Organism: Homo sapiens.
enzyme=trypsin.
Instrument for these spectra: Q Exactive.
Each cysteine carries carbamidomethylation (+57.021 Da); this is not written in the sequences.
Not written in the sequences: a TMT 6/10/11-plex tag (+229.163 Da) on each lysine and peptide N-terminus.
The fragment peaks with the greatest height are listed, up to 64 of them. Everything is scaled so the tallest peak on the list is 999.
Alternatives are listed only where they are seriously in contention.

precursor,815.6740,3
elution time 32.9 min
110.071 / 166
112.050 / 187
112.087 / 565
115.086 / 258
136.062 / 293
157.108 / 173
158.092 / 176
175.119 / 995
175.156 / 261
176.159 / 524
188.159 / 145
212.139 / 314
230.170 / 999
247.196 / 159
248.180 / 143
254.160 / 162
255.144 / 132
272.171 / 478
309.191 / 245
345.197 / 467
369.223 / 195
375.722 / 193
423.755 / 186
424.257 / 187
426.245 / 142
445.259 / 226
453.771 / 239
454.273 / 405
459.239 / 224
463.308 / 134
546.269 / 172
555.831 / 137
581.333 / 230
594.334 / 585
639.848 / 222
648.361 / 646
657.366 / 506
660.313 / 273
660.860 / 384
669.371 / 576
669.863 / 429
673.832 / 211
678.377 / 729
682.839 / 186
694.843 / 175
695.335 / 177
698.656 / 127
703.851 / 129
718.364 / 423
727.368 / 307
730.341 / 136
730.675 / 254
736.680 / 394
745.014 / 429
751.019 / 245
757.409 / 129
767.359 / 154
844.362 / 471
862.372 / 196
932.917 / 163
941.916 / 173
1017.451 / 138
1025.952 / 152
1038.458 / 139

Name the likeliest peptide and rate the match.
  DNSNS(ph)DS(ph)EGEDRRPAGPPR, probability 0.98

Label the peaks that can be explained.
cleaved tag (230.170), y_1 (175.119), y_6 (594.334), immonium R-NH3 (112.087), y_2 (272.171), b_6-H3PO4 (844.362), b_1 (345.197), b_4 (660.313), y_8++ (453.771), y_8-NH3++ (445.259), b_2 (459.239), y_3 (369.223), y_7++ (375.722), y_1-NH3 (158.092), y_1-H2O (157.108), b_3 (546.269), y_2-H2O (254.160), y_4 (426.245), y_2-NH3 (255.144)

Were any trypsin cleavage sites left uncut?
1, located after R12.

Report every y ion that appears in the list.
y1, y2, y3, y4, y6, y7 and y8.